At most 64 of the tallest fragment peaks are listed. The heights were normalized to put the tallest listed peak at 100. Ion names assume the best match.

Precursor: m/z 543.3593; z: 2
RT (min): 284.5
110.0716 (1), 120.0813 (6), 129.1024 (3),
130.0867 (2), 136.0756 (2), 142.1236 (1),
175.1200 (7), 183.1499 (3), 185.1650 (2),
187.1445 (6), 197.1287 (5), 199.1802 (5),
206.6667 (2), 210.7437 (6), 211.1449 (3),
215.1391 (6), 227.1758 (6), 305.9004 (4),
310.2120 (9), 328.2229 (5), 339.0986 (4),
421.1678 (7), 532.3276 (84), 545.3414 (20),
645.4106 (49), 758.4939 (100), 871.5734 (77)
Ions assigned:
y1: 175.1200
y4: 532.3276
y5: 645.4106
y6: 758.4939
y7: 871.5734
b2: 215.1391
b3: 328.2229
b2-H2O: 197.1287
b3-H2O: 310.2120
a2: 187.1445
internal IP-CO: 183.1499
internal IL-CO: 199.1802
internal IP: 211.1449
internal IL: 227.1758
Imm-F: 120.0813
Putative IDs:
1. LTILIPIFR (99%)
Mods: none | Chemical formula: C54H92N12O11 | Mass error: +2.9 ppm | Explained intensity: 87% | Bond coverage: 5 of 8 | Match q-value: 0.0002 | Neutral mass: 1084.704 Da | Residues whose order the peaks leave open: L1-T2, P6-F8

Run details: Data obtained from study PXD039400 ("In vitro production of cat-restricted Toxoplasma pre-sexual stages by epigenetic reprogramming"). Species listed for the study: Homo sapiens and Toxoplasma gondii RH. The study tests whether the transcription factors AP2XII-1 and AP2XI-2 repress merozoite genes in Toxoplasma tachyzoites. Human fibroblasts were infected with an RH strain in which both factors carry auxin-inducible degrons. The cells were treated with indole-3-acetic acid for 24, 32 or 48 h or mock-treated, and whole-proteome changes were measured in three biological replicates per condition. Conditions of this sample: strain: RH AP2XII-1 mAID / AP2XI-2 mAID; material: infected human foreskin fibroblast cells; genotype: AP2XII-1 and AP2XI-2 conditional double knockdown (auxin-inducible degron); treatment: indole-3-acetic acid (AP2 depletion); time: 48 h; medium: DMEM with 10% fetal bovine serum. Digest: trypsin. Which instrument? Q Exactive HF.